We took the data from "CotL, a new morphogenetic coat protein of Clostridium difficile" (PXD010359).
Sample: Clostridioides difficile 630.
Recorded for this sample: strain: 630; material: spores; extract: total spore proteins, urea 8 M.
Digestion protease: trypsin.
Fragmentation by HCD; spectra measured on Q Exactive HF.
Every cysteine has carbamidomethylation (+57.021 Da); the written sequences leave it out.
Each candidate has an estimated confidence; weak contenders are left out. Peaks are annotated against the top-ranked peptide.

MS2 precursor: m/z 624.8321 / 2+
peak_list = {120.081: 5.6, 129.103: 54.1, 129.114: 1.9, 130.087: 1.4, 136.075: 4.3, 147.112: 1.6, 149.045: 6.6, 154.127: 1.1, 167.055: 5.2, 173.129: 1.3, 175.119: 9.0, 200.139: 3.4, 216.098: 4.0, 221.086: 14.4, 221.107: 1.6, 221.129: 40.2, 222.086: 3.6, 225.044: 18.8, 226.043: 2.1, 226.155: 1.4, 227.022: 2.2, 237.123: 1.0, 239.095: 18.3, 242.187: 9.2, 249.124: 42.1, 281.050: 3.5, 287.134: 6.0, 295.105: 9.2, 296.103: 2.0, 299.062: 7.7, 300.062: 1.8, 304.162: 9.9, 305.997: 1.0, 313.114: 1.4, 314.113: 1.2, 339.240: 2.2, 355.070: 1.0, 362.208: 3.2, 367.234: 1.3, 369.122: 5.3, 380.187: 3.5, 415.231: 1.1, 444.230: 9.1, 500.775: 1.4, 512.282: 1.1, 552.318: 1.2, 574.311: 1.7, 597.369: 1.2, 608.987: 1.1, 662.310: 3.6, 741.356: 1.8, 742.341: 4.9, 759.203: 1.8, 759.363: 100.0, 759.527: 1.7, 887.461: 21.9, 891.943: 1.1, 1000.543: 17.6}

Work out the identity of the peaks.
175.12	y1 +R
304.16	y2 +E
662.31	y5 +TQE
759.36	y6 +P
380.19	y6++
887.46	y7 +K
444.23	y7++
1000.54	y8 +I
500.78	y8++
574.31	y9++ +F
249.12	b2 +TF
362.21	b3 +I
287.13	y2-NH3
741.36	y6-H2O
742.34	y6-NH3
221.13	a2
226.16	internal-KP
242.19	internal-IK
339.24	internal-IKP
120.08	imm F
129.11	imm R

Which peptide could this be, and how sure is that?
TFIKPTQEER (confidence 99%)

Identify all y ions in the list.
y1, y2, y5, y6, y7, y8 and y9.